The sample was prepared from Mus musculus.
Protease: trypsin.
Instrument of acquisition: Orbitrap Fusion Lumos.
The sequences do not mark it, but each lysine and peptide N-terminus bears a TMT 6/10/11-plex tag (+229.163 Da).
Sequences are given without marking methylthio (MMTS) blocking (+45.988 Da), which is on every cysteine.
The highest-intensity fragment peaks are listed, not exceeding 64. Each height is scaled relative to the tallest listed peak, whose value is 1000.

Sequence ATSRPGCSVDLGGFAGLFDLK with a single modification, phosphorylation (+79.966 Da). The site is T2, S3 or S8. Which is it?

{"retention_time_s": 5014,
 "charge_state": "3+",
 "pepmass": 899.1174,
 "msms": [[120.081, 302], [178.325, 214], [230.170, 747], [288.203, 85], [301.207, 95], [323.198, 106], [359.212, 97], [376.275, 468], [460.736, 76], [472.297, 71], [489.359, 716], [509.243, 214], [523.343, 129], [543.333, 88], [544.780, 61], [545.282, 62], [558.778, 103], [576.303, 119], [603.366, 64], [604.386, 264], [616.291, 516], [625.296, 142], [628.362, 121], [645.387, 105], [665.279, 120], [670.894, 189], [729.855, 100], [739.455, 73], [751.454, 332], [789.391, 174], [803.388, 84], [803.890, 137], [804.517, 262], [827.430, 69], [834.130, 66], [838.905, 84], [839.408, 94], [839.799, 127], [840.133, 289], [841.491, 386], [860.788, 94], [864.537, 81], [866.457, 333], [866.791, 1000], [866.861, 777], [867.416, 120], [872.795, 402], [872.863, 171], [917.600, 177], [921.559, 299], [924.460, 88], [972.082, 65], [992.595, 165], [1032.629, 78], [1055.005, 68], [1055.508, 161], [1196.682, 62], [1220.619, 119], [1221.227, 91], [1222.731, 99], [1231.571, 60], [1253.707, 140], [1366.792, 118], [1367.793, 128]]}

The modification is located at S8, i.e. ATSRPGCS[Phospho]VDLGGFAGLFDLK. Supporting ion data: b4++ at 323.198 and b4 at 645.387. Fit: S8, not S3. Compatible with b4++ at 323.198 and b4 at 645.387: S8. Not compatible: T2.

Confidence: very strong
Interpreted peaks:
| m/z | ion |
|---|---|
| 120.08 | Imm-F |
| 230.17 | tag ion |
| 301.21 | b1 |
| 323.20 | b4++ |
| 376.28 | y1 |
| 489.36 | y2 |
| 509.24 | b8-H3PO4++ |
| 558.78 | b9-H3PO4++ |
| 604.39 | y3 |
| 616.29 | b10-H3PO4++ |
| 628.36 | b4-NH3 |
| 645.39 | b4 |
| 665.28 | b10++ |
| 729.86 | b13-H3PO4++ |
| 751.45 | y4 |
| 803.39 | b14-H3PO4++ |
| 803.89 | b14-H3PO4++ isotope |
| 838.91 | b15-H3PO4++ |
| 839.41 | b15-H3PO4++ isotope |
| 864.54 | y5 |
| 866.46 | precursor-H3PO4+++ |
| 866.79 | precursor-H3PO4+++ isotope |
| 867.42 | b16-H3PO4++ |
| 921.56 | y6 |
| 992.60 | y7 |
| 1055.01 | b19-H3PO4++ |
| 1055.51 | b19-H3PO4++ isotope |
| 1196.68 | y9 |
| 1231.57 | b10-H3PO4 |
| 1253.71 | y10 |
| 1366.79 | y11 |
| 1367.79 | y11 isotope |